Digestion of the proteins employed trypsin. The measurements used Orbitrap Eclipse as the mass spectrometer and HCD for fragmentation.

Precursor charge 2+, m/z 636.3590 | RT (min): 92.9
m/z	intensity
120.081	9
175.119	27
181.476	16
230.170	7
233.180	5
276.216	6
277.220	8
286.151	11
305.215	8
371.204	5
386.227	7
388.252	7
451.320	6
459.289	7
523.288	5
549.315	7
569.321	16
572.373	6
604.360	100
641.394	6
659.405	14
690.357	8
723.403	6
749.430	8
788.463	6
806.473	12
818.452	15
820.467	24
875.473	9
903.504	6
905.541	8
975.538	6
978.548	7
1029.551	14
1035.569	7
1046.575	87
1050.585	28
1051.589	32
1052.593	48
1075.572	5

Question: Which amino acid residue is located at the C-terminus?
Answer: Arginine (R).

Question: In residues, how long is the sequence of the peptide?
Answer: 8 amino acid residues.

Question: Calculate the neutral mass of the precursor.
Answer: From (m/z − 1.00728) × 2 we get 1270.703 Da.

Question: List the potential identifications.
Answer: [TMTpro]-M[Oxidation]ALSFVQR, high, 99%

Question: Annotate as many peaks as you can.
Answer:
120.081 → imm(F)
175.119 → y(1)
286.151 → y(2)-NH3
305.215 → intact tag
459.289 → b(2)-CH4SO
523.288 → b(2)
549.315 → y(4)
572.373 → b(3)-CH4SO
604.360 → parent-CH4SO 2+
659.405 → b(4)-CH4SO
723.403 → b(4)
749.430 → y(6)
806.473 → b(5)-CH4SO
820.467 → y(7)
905.541 → b(6)-CH4SO

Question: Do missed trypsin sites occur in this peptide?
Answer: Zero missed sites.

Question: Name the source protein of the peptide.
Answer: COP9 signalosome complex subunit 1 (GPS1, Q13098, Homo sapiens), residues 77 to 84; number of other genes with the same peptide: 1.

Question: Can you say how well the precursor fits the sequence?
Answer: The theoretical m/z is 636.3587, which gives an error of +0.5 ppm.

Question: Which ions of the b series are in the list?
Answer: b2 and b4.